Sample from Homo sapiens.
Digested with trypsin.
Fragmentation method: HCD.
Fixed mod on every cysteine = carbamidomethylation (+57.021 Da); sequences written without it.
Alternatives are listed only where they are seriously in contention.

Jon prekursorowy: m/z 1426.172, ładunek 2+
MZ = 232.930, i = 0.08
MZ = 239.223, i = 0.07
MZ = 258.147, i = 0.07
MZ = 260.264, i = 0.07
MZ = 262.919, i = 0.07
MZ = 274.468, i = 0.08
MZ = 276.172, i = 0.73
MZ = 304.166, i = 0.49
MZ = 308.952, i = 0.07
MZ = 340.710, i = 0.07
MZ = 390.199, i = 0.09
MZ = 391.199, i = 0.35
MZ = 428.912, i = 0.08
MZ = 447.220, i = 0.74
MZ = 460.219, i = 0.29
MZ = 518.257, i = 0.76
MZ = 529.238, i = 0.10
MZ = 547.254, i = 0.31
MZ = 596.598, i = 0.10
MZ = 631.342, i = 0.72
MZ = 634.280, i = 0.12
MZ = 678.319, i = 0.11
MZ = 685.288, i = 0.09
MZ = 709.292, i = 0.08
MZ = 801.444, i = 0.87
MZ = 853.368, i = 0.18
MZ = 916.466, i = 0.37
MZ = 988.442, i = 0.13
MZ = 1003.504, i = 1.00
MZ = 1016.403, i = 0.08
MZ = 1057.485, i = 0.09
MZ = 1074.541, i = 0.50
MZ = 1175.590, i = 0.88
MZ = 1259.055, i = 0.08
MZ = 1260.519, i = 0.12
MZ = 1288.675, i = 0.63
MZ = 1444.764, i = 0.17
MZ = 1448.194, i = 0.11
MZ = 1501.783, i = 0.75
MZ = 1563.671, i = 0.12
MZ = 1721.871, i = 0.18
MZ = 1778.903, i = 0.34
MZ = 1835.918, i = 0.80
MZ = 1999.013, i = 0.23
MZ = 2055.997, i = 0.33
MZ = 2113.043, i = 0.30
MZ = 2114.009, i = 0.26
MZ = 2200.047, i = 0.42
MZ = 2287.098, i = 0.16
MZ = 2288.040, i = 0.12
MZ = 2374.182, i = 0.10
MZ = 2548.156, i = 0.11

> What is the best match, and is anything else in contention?
[+43.0058]-FVSSSSSGAYGGGYGGVLTASDGLLAGNEK
Estimated confidence: very high, 99%

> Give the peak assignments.
y3 (390.199); y4 (447.220); y5 (518.257); y6 (631.342); y8 (801.444); y9 (916.466); y10 (1003.504); y11 (1074.541); y12 (1175.590); y13 (1288.675); y15 (1444.764); y16 (1501.783); y18 (1721.871); y19 (1778.903); y20 (1835.918); b9 (853.368); b17 (1563.671); y2-18 (258.147)

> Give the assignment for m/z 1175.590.
What appears at m/z 1175.590 is y12, namely the last 12 residues (TASDGLLAGNEK), charge 1+.

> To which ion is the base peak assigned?
The ion y10 accounts for m/z 1003.504: the last 10 residues (SDGLLAGNEK), charge 1+.

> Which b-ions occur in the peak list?
b9 and b17.